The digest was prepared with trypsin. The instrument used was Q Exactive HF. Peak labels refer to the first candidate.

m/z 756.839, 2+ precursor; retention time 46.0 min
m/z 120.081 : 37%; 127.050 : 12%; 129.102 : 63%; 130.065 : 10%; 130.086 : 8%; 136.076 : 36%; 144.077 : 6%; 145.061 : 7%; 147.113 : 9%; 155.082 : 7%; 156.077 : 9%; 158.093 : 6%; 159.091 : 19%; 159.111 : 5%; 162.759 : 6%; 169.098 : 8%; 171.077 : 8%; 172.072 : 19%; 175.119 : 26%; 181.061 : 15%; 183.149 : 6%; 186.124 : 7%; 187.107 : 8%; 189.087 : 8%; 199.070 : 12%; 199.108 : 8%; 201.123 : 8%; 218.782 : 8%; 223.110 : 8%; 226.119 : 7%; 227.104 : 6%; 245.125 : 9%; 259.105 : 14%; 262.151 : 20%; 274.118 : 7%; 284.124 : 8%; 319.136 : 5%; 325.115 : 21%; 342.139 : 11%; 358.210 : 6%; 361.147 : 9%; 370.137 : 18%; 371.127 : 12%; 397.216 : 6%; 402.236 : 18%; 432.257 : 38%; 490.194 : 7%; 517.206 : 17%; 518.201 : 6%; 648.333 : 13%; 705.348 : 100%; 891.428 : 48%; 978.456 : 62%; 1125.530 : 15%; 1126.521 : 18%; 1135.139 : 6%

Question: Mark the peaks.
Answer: y1 175.119, y2 262.151, y4 432.257, y6 648.333, y7 705.348, y8 891.428, y9 978.456, y10 1125.530, y1-NH3 158.093, y2-NH3 245.125, y3-NH3 358.210, b2-H2O 199.070, b4-H2O 370.137, b4-NH3 371.127, b5-H2O 517.206, a2 189.087, SG-H2O internal 127.050, GN-CO internal 144.077, SG internal 145.061, GN internal 172.072, IS internal 201.123, SGN internal 259.105, SW internal 274.118, imm. F 120.081, imm. W 159.091

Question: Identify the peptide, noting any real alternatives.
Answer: {"ESGNFSWGSEGISR": "99%"}

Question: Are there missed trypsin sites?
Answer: None were missed.

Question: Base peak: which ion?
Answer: m/z 705.348 is due to y7, that is, the last 7 residues (GSEGISR), charge 1+.

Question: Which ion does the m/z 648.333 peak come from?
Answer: Assignment for m/z 648.333: y6, i.e. the last 6 residues (SEGISR), charge 1+.

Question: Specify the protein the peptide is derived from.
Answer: 40S ribosomal protein S8 (CAN33_0050690, A0A505II67, Aspergillus niger), residues 248 to 261; number of other genes with the same peptide: 6.